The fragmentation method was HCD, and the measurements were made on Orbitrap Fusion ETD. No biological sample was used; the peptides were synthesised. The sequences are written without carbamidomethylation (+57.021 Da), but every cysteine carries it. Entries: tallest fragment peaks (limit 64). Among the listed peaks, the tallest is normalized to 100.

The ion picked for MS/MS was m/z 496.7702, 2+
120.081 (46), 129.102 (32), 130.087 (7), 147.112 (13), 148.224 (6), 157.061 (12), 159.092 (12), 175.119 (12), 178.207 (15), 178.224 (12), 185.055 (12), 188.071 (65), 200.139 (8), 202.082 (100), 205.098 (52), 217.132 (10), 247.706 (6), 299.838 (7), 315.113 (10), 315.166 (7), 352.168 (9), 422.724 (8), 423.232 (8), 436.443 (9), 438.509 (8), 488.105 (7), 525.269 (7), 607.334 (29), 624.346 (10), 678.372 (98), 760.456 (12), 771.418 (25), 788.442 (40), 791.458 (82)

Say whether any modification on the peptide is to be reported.
None to report.

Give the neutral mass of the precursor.
The neutral mass is 991.526 Da, from (m/z − 1.00728) × 2.

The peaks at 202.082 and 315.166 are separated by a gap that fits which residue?
The distance between the peaks is 113.084, which fits the residue mass of leucine or isoleucine (L/I), 113.084.

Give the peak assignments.
y1 205.10; y2 352.17; y4 607.33; y5 678.37; y6 791.46; b2 202.08; b3 315.17; b7 788.44; b2-17 185.06; b6-17 624.35; b7-17 771.42; a7 760.46; Imm-F 120.08; Imm-W 159.09

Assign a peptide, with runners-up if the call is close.
SNLARVFW
Certainty: 99%
Could also be: nothing close

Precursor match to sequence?
Error in ppm: +1.9 (calculated m/z 496.7693).

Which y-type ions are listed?
y1, y2, y4, y5 and y6.